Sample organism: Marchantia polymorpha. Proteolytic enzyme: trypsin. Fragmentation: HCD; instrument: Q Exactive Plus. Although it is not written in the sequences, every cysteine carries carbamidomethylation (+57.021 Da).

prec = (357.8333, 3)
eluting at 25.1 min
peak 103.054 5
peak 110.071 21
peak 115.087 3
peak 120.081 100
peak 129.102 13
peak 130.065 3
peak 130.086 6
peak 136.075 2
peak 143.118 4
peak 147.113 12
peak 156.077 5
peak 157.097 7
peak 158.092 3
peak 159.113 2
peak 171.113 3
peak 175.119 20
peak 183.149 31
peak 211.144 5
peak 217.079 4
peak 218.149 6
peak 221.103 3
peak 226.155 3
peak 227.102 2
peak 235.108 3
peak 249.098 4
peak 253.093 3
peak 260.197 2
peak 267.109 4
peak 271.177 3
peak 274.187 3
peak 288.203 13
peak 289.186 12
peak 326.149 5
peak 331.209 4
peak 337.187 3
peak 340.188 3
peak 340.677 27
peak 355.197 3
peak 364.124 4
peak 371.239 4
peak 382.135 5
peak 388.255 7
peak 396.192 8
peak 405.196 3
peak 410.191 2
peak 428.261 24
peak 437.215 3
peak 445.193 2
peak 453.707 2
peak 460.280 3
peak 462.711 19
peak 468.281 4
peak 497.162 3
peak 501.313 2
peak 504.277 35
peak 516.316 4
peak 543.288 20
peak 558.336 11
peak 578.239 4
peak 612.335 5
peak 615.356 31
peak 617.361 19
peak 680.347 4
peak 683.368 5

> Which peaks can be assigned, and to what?
y1 at 175.119, y2 at 274.187, y3 at 371.239, y4 at 428.261, y5 at 543.288, y6 at 680.347, y6++ at 340.677, y7++ at 405.196, y8++ at 462.711, y1-NH3 at 158.092, y7-H2O++ at 396.192, y8-H2O++ at 453.707, a2 at 235.108, internal EH-H2O at 249.098, internal HD at 253.093, internal EH at 267.109, internal DEH-H2O at 364.124, internal DEH at 382.135, internal DEHD at 497.162, H immonium at 110.071, F immonium at 120.081

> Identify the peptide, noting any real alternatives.
FDEHDGPVR
Confidence: almost certain

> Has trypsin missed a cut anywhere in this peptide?
There are none.

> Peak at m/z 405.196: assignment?
The ion at m/z 405.196 is y7++, corresponding to the last 7 residues (EHDGPVR), charge 2+.

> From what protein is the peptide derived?
Coatomer subunit alpha (AXG93_3671s1210, A0A176WJ72), residues 47 to 55; it is shared, with other genes numbering 1.

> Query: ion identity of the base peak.
m/z 120.081: F immonium, the immonium ion of phenylalanine.